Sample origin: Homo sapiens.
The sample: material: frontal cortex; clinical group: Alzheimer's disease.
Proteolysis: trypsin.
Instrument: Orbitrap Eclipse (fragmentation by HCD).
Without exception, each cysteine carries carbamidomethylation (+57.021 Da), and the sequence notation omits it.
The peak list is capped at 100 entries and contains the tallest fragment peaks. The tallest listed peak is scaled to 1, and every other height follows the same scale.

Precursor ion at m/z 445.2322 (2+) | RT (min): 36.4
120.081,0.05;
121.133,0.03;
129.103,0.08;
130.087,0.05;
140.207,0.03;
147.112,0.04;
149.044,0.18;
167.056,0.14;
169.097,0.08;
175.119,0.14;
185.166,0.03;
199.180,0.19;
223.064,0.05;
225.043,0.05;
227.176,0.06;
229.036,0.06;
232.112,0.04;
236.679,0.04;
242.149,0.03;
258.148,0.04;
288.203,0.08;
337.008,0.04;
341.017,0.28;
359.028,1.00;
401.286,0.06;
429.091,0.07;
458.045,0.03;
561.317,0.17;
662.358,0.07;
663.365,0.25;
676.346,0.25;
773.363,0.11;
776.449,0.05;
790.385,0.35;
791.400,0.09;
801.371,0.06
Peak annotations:
y1	175.119
y2	288.203
y3	401.286
y4	561.317
y5	676.346
y6-NH3	773.363
y6	790.385
Likeliest peptide: VNDCILR
Posterior probability: 0.99
Other contenders: n/a
Formula: C36H64N12O12S; Calculated mass: 888.4487 Da; Mass error: +1.2 ppm; Explained intensity: 27%; Backbone bonds with an ion: 6 of 6; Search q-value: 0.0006; Neutral mass: 888.450 Da